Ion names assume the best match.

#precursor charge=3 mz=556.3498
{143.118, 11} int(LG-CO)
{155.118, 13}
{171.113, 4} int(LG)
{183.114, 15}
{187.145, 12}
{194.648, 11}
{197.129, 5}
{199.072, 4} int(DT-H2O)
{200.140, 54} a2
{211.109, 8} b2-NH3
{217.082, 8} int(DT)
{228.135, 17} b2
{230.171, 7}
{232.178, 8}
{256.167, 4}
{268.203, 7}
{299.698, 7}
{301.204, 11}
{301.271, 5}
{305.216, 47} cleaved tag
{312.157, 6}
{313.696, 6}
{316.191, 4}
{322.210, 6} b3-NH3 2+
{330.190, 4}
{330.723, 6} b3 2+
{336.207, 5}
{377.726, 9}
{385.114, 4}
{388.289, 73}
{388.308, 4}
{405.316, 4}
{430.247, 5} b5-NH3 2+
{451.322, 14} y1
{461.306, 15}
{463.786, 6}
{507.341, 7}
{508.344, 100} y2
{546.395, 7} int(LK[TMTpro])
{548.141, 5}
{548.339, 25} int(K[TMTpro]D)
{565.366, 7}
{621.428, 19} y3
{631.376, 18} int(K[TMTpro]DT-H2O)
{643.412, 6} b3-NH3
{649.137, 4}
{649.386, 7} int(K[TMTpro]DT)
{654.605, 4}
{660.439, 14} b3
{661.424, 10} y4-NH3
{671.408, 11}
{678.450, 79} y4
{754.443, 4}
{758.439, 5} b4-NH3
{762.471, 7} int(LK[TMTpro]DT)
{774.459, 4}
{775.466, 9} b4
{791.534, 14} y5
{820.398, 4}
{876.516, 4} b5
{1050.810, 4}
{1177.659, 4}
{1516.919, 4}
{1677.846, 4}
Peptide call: NLK[TMTpro]DTLGIGK[TMTpro] (about even); or NLK[TMTpro]DTLGLGK[TMTpro] (about even)
Measured neutral mass: 1666.028 Da

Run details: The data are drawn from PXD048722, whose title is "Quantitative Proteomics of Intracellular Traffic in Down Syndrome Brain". Biological source: Mus musculus. The sample: strain: Ts65Dn x B6C3F1 offspring; material: cerebral cortex synaptic fraction; extract: Triton-insoluble synaptic fraction. Proteolysis: trypsin. Instrument | Orbitrap Fusion.